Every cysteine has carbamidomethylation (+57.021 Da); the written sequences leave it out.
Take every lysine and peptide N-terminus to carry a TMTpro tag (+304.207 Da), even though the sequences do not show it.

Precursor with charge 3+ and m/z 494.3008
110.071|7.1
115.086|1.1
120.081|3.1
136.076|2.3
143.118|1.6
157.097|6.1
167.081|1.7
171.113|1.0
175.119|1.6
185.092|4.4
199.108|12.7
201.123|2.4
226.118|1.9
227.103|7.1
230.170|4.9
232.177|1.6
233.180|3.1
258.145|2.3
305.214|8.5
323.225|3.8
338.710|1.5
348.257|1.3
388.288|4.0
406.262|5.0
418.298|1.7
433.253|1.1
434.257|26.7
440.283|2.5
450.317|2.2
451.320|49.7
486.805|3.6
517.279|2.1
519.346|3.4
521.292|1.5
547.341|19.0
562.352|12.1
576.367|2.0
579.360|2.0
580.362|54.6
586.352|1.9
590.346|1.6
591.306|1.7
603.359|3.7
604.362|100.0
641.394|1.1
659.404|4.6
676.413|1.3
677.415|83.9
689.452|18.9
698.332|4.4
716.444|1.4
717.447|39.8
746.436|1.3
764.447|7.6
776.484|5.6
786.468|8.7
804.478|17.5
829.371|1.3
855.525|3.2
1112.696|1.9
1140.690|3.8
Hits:
  ELGLSPEK (0.99)
PTMs: only the fixed ones
Chemical formula: C54[13C]14H115N11[15N]4O20
Precursor mass error: +0.8 ppm
Intensity explained: 87%
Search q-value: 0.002
Observed mass: 1479.881 Da
Residues whose order the peaks leave open: none
Labelled peaks: 451.320 [y(1)], 580.362 [y(2)], 677.415 [y(3)], 764.447 [y(4)], 434.257 [b(1)], 547.341 [b(2)], 604.362 [b(3)], 717.447 [b(4)], 804.478 [b(5)], 562.352 [y(2)-H2O], 659.404 [y(3)-H2O], 746.436 [y(4)-H2O], 586.352 [b(3)-H2O], 786.468 [b(5)-H2O], 406.262 [a(1)], 519.346 [a(2)], 576.367 [a(3)], 689.452 [a(4)], 776.484 [a(5)], 143.118 [int. LG-CO], 157.097 [int. SP-CO], 167.081 [int. SP-H2O], 171.113 [int. LG], 185.092 [int. SP], 199.108 [int. PE-CO], 201.123 [int. LS], 227.103 [int. PE], 258.145 [int. GLS], 305.214 [cleaved tag]

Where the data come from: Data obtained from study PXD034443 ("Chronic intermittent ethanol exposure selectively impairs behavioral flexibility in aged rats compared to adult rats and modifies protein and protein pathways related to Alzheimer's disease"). Organism of origin: Rattus norvegicus. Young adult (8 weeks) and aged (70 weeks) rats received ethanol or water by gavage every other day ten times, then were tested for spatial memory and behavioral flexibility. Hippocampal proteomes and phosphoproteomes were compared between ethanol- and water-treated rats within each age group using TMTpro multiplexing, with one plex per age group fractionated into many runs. Sample conditions: material: hippocampus; time: aged (70 weeks old at start); tmt mix: ethanol gavage and water gavage rats; fraction: 2. Protease for the digest: trypsin. The data come from Q Exactive HF.